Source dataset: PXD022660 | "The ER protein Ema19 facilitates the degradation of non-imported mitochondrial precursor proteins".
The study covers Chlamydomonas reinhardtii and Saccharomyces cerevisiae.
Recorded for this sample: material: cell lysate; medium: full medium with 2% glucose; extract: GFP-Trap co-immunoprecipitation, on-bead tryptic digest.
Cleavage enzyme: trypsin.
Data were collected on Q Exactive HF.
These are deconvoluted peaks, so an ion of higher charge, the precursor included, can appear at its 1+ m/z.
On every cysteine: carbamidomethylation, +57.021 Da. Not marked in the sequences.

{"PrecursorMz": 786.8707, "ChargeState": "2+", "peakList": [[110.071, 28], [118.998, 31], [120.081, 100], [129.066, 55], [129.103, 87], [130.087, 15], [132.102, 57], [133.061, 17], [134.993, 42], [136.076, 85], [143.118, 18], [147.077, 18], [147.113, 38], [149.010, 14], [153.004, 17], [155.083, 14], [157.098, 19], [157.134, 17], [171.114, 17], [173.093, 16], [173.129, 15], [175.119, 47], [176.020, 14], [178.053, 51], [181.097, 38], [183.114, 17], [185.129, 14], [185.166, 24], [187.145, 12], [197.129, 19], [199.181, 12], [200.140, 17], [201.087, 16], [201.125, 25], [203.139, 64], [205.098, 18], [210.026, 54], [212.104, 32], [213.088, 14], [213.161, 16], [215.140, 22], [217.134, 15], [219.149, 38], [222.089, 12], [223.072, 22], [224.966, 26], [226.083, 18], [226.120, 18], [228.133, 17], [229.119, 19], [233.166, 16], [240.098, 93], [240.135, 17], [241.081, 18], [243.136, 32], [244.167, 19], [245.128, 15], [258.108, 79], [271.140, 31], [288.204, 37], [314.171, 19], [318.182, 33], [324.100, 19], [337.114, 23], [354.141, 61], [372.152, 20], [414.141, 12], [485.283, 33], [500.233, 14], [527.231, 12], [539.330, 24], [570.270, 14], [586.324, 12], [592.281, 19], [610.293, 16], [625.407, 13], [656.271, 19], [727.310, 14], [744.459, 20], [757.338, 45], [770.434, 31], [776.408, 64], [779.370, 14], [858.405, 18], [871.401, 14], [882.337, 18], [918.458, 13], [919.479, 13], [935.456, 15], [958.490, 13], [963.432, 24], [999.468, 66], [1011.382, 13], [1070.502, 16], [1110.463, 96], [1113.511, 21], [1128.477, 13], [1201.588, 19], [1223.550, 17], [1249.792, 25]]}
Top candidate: EQNPFVHEM[+15.9949]LEAL (0.98)
Modifications: oxidation on M9 | Monoisotopic mass: 1571.7290 Da | Precursor mass error: -1.4 ppm | Bond coverage: 6 of 12 | Source protein: Importin subunit beta-4 (KAP123, P40069) | Measured neutral mass: 1571.727 Da
Fragment assignments:
- imm(H), 110.071
- imm(F), 120.081
- y1, 132.102
- y2-H2O, 185.129
- y2, 203.139
- b2-H2O, 240.098
- b2-NH3, 241.081
- b2, 258.108
- y3-H2O, 314.171
- b3-H2O, 354.141
- b3, 372.152
- int. HEM[+15.9949], 414.141
- int. HEM[+15.9949]L, 527.231
- int. PFVHEM[+15.9949], 757.338
- y7, 858.405
- b8-H2O, 963.432
- b9-H2O, 1110.463
- b9, 1128.477
- y10, 1201.588
- b10-H2O, 1223.550